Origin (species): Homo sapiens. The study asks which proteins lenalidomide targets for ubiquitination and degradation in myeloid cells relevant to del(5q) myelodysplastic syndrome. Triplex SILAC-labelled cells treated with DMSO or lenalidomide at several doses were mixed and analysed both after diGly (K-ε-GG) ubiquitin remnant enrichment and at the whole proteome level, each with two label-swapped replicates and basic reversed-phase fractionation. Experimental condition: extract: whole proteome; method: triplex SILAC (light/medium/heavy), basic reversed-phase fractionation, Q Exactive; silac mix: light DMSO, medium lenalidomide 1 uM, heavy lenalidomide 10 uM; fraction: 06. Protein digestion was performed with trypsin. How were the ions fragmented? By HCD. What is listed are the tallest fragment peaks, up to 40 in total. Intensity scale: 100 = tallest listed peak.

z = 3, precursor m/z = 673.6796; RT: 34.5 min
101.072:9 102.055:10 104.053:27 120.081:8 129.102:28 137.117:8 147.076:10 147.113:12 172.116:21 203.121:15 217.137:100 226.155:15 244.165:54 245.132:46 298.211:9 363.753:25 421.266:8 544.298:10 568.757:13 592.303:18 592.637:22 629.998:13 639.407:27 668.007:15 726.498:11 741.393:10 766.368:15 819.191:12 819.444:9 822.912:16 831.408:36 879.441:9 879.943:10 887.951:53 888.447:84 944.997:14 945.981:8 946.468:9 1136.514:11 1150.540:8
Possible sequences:
1. MLLGNKC[Carbamidomethyl]DMDDKRVVPK | 0.90
Modified residues: carbamidomethylation on C7; Formula: C84H147N25O26S3; Matched intensity: 69%; Neutral mass: 2018.017 Da; Order not fixed by the main ion series: G4-D8, M9-D10, K12-V15
Annotation:
Imm-M: 104.05
y1-18: 129.10
y1: 147.11
a2: 217.14
y2-18: 226.16
y2: 244.17
b2: 245.13
y6^2: 363.75
y7^2: 421.27
y9^2: 544.30
y15^3: 592.30
y15^3 iso1: 592.64
y16^3: 630.00
parent-17^3: 668.01
y6: 726.50
y14^2: 831.41
y15^2: 887.95
y15^2 iso1: 888.45